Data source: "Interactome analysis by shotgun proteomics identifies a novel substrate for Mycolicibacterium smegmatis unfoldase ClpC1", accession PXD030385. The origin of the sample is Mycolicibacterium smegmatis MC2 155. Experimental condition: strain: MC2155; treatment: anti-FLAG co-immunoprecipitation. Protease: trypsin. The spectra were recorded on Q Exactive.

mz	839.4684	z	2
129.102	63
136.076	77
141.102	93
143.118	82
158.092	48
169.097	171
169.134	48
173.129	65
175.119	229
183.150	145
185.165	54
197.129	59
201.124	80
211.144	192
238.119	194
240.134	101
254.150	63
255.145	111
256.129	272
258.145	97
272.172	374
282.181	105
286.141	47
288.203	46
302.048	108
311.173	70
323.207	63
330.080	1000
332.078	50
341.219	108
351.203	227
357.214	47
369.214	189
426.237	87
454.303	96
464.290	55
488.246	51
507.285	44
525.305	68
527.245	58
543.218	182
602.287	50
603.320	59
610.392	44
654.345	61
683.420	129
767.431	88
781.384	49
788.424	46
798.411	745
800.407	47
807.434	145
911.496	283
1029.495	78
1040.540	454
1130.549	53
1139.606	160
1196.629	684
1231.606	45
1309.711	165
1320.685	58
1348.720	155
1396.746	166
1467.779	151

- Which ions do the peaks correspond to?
  141.10 [internal PA-CO], 158.09 [y1-NH3], 169.10 [internal PA], 169.13 [internal PV-CO], 173.13 [internal SL-CO], 175.12 [y1], 183.15 [a2], 197.13 [internal PV], 201.12 [internal SL], 211.14 [b2], 238.12 [internal PAS-H2O], 240.13 [internal SLG-H2O], 255.15 [y2-NH3], 256.13 [internal PAS], 258.15 [internal SLG], 272.17 [y2], 282.18 [b3], 286.14 [internal GVE], 311.17 [internal PVN], 341.22 [a4], 351.20 [b4-H2O], 357.21 [internal SLGV], 369.21 [b4], 426.24 [internal PASLG], 464.29 [b5-H2O], 488.25 [y4], 525.31 [internal PASLGV], 527.25 [internal PVNSE], 602.29 [y5], 767.43 [b8], 781.38 [y7-NH3], 798.41 [y7], 911.50 [y8], 1040.54 [y9], 1139.61 [y10], 1196.63 [y11], 1309.71 [y12], 1396.75 [y13], 1467.78 [y14]

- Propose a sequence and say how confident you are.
  LPASLGVEIPVNSEPR
Probability: 0.90

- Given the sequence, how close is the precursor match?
  Against the calculated m/z of 839.4621, the error is +7.5 ppm.